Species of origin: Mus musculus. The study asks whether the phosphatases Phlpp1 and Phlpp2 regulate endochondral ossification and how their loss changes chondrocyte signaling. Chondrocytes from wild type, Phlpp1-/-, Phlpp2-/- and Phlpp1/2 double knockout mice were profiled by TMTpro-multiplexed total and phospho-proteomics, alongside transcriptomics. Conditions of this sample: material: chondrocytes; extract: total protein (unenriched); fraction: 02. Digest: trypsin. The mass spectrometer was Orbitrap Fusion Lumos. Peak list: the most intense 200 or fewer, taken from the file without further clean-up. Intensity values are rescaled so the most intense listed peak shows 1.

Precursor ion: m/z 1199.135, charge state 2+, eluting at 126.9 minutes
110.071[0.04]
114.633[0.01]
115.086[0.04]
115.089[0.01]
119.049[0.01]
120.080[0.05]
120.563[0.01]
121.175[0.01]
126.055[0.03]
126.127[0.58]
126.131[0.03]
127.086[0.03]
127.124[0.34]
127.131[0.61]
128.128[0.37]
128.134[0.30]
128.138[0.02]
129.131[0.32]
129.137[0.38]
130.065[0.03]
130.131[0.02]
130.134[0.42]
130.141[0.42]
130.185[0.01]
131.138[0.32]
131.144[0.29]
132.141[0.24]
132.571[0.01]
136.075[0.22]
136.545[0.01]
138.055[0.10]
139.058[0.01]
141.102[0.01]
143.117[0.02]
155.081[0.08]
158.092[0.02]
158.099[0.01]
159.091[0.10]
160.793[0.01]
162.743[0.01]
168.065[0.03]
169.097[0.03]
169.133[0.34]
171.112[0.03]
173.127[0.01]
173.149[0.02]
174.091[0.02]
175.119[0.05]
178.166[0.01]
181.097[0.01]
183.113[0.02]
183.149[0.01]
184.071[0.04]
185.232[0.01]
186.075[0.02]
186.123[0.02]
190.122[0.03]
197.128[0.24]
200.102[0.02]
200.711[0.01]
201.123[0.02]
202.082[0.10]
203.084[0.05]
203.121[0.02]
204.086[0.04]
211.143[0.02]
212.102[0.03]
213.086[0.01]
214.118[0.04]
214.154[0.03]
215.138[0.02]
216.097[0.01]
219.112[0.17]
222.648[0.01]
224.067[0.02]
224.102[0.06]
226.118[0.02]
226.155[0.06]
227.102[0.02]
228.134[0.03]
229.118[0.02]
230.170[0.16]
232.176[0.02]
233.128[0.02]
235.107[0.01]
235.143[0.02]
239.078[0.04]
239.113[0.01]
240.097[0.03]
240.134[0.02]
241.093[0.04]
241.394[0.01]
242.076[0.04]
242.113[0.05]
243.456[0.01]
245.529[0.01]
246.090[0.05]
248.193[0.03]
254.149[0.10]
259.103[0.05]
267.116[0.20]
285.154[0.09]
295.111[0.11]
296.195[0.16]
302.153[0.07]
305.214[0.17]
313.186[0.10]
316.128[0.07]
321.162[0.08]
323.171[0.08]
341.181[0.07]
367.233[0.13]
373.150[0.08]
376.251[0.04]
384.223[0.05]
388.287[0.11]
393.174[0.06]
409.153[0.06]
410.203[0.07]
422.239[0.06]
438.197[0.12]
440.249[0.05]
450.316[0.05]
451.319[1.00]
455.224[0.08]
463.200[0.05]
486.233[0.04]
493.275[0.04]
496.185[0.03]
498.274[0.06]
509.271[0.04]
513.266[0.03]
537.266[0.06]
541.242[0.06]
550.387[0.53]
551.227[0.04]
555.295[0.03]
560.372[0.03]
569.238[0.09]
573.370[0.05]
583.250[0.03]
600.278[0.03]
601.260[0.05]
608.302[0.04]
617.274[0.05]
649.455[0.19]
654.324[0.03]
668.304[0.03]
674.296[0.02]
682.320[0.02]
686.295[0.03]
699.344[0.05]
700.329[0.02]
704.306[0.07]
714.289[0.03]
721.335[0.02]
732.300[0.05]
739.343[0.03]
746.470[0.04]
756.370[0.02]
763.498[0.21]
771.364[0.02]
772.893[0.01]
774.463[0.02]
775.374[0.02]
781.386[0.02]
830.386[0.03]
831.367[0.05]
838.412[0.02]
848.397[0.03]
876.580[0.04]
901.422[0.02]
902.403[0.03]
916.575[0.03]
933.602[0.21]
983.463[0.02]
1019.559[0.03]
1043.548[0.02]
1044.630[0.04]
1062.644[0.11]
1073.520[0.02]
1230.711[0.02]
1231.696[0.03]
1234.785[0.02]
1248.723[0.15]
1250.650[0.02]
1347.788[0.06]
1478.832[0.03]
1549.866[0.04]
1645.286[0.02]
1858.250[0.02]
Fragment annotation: y1 +K(+304.21) at 451.32; y2 +V at 550.39; y3 +V at 649.46; y4 +N at 763.50; y5 +L at 876.58; y6 +G at 933.60; y7 +E at 1062.64; y8 +W at 1248.72; y9 +V at 1347.79; y10 +M at 1478.83; y11 +A at 1549.87; b2 +YM at 295.11; b3 +N at 409.15; b4 +S at 496.19; b8 at 848.40; y4-17 at 746.47; y6-17 at 916.58; y7-18 at 1044.63; y8-18 at 1230.71; y8-17 at 1231.70; b7-17 at 732.30; b8-18 at 830.39; b8-17 at 831.37; b9-18 at 901.42; b9-17 at 902.40; a2 at 267.12; internal GP-28 at 127.09; internal VA-28 at 143.12; internal GP at 155.08; internal PV-28 at 169.13; internal VA at 171.11; internal NS-18 at 184.07; internal NV-28 at 186.12; internal PV at 197.13; internal NS at 202.08; internal AM at 203.08; internal NV at 214.12; internal SGP-18 at 224.10; internal LN at 228.13; internal NSG-18 at 241.09; internal SGP at 242.11; internal MN at 246.09; internal GPV at 254.15; internal NSG at 259.10; internal GLN at 285.15; internal PVV at 296.20; internal VAM at 302.15; internal NVV at 313.19; internal WE at 316.13; internal SGPV at 341.18; internal PVVA at 367.23; internal WEG at 373.15; internal GLNV at 384.22; internal WEGL at 486.23; internal PVVAM at 498.27; imm. Y at 136.08; imm. W at 159.09; whole tag at 305.21; reporter ion at 126.13; reporter ion at 126.13; reporter ion at 127.12; reporter ion at 127.13; reporter ion at 128.13; reporter ion at 128.13; reporter ion at 128.14; reporter ion at 129.13; reporter ion at 129.14; reporter ion at 130.13; reporter ion at 130.13; reporter ion at 130.14; reporter ion at 131.14; reporter ion at 131.14; reporter ion at 132.14
Possible peptides:
- YMNSGPVVAMVWEGLNVVK(+304.21) [very strong]
Mods: a TMTpro tag on K19
Monoisotopic mass: 2396.2557 Da
Bonds covered: 14 of 18